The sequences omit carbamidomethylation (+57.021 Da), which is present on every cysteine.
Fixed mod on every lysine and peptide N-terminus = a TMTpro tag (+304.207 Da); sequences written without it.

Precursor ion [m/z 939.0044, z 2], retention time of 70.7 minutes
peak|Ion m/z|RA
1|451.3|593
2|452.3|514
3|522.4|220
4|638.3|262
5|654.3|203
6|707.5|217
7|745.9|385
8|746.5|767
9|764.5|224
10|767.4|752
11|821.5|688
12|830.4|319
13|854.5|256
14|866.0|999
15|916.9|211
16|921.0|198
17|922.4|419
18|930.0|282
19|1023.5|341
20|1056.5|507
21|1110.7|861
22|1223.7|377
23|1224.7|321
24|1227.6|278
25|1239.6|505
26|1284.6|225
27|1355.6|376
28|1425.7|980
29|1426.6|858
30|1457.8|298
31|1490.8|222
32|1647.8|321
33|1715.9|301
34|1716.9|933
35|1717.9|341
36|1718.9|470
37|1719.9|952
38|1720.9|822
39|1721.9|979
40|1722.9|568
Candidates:
  FWESTTGGGGAAK: high
Formula: C72[13C]14H131N17[15N]4O25; Calculated mass: 1875.9976 Da; Mass error: -1.8 ppm; Share of listed intensity explained: 41%; Backbone bonds with an ion: 12 of 12; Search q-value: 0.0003; Source protein: Putative lipoprotein (KY5_5303, A0A291QF37); Protein positions: 110-122; Organism: Streptomyces formicae; Order not fixed by the main ion series: none
Peak annotations:
  451.3 y1
  522.4 y2
  638.3 b2
  707.5 y5
  764.5 y6
  767.4 b3
  821.5 y7
  854.5 b4
  922.4 y8
  930.0 p-H2O^2
  1023.5 y9
  1056.5 b6
  1110.7 y10
  1227.6 b9
  1239.6 y11
  1284.6 b10
  1355.6 b11
  1425.7 y12

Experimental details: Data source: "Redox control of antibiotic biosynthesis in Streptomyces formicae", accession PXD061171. Source organism: Streptomyces formicae. The digesting enzyme was trypsin. The instrument was Orbitrap Eclipse, and the fragmentation method was CID. Fragment tolerance: 0.5 m/z.